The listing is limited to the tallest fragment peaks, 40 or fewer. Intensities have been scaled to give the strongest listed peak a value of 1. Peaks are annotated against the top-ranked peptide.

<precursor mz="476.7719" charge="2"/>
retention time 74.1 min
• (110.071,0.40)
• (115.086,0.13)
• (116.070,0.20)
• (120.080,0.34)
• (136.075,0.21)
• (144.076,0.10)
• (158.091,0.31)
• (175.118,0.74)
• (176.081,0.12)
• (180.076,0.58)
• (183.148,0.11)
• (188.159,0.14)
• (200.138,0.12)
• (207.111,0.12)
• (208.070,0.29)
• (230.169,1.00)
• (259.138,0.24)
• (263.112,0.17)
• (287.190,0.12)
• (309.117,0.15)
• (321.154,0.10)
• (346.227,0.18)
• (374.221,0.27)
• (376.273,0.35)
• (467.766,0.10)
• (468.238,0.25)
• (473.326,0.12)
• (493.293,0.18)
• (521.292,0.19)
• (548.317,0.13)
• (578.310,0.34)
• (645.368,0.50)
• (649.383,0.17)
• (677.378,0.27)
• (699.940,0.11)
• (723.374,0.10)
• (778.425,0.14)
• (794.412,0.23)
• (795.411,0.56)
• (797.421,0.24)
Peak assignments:
175.12 → y1 +R
287.19 → b1 +(+229.16)-G
374.22 → b2 +S
521.29 → b3 +F
578.31 → b4 +G
677.38 → b5 +V
778.43 → b6 +T
158.09 → y1-NH3
259.14 → y2-NH3
346.23 → a2
493.29 → a3
649.38 → a5
467.77 → precursor-H2O 2+
120.08 → immonium F
230.17 → tag ion
Call: (+229.16)-GSFGVTR
Confidence: 98%
Explained intensity: 45%
Bond coverage: 6 of 6

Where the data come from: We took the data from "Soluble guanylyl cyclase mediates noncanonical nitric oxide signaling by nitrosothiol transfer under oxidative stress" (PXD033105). The study's record names Mus musculus and Rattus norvegicus. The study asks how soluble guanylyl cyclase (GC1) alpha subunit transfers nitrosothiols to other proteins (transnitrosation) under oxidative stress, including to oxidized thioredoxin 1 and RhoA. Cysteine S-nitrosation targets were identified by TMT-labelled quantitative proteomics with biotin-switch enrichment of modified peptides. The digest was prepared with trypsin. Measurements were performed with Q Exactive HF as the instrument.